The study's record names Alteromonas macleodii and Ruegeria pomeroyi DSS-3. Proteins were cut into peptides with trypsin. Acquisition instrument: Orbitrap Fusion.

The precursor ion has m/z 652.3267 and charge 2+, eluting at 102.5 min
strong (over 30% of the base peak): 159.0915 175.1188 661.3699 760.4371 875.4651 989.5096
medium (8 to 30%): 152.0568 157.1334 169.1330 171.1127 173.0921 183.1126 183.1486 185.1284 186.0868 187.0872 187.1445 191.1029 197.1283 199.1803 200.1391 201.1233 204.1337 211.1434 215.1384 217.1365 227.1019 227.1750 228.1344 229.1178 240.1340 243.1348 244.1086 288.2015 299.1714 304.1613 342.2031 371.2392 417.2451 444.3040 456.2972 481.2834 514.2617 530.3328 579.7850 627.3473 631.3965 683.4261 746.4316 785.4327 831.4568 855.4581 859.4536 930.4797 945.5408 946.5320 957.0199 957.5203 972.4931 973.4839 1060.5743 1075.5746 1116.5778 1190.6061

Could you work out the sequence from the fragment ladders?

Precursor: m/z 652.3267; charge: 2+; neutral mass: 1302.639 Da.

y series | from C-terminus | start H2O + H+ (19.018):
y1 175.1188: +156.1010 = R
y2 304.1613: +129.0425 = E
y3 417.2451: +113.0838 = L/I
y4 530.3328: +113.0877 = L/I
y5 661.3699: +131.0371 = M
y6 760.4371: +99.0672 = V
y7 875.4651: +115.0280 = D
y8 989.5096: +114.0445 = N
Step from the final y ion to the whole peptide (MH+): 314.14 = maybe Q + W; order not shown

Combined: <gap 314.14>NDVMLLER. These steps give only the mass of each gap. Read L as L or I.

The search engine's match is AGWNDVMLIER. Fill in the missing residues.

AGW weighs 314.138, for the gap of 314.14.
Peptide mass: 1302.639 Da (calculated).

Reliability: very strong, 99%
Peak annotations: 159.0915 W immonium | 175.1188 y1 | 304.1613 y2 | 417.2451 y3 | 530.3328 y4 | 579.7850 y9-NH3^2 | 661.3699 y5 | 760.4371 y6 | 875.4651 y7 | 989.5096 y8
Another precursor seems to contribute: IDESLDFIPVR [z=2] - 229.1178 b2 | 371.2392 y3 | 631.3965 y5 | 946.5320 y8 | 1075.5746 y9 | 1190.6061 y10